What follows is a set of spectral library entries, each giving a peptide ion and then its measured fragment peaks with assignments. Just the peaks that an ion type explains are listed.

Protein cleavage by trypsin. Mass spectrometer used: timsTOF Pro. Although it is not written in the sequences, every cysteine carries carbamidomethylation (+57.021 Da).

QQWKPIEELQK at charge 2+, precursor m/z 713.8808
257.158 3 y2-H2O+
258.139 5 y2-NH3+
315.177 8 WK internal
340.181 3 PIE internal
388.249 8 y3+
415.208 4 a3+
425.189 8 b3-H2O+
426.173 3 b3-NH3+
443.192 4 b3+
469.221 6 PIEE internal
517.294 8 y4+
553.278 10 b4-H2O+
554.268 8 b4-NH3+
567.793 2 b9-H2O++
568.299 3 b9-H2O++ isotope
582.304 5 PIEEL internal
585.827 3 y9++
631.822 6 b10-H2O++
632.315 5 b10-NH3++
646.335 13 y5+
649.851 4 y10++
704.876 50 p-H2O++
705.371 100 p-NH3++
759.421 3 y6+
764.393 3 b6-NH3+
838.451 3 y7-H2O+
839.445 4 y7-NH3+
856.468 66 y7+
984.570 10 y8+
1022.498 5 b8-NH3+
1135.587 3 b9-NH3+
1153.605 3 y9-NH3+
1170.641 14 y9+
Probability: 99%

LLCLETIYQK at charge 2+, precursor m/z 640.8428
387.201 20 b3+
405.211 11 IYQ internal
438.231 14 y3+
439.225 11 y7-NH3++
527.753 12 y8++
551.310 73 y4+
584.305 10 y9++
631.837 10 p-H2O++
652.358 63 y5+
712.357 11 b6-H2O+
781.397 69 y6+
876.470 18 y7-H2O+
894.483 91 y7+
1037.494 20 y8-NH3+
1054.507 100 y8+
Probability: 99%

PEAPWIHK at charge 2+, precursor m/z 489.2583
266.156 45 y2-H2O+
284.169 55 y2+
397.251 39 y3+
437.224 10 WIH internal
468.258 16 APWI internal
553.270 67 a5+
581.257 20 b5+
583.331 23 y4+
680.380 100 y5+
751.416 60 y6+
862.445 27 y7-H2O+
880.461 12 y7+
Probability: 99%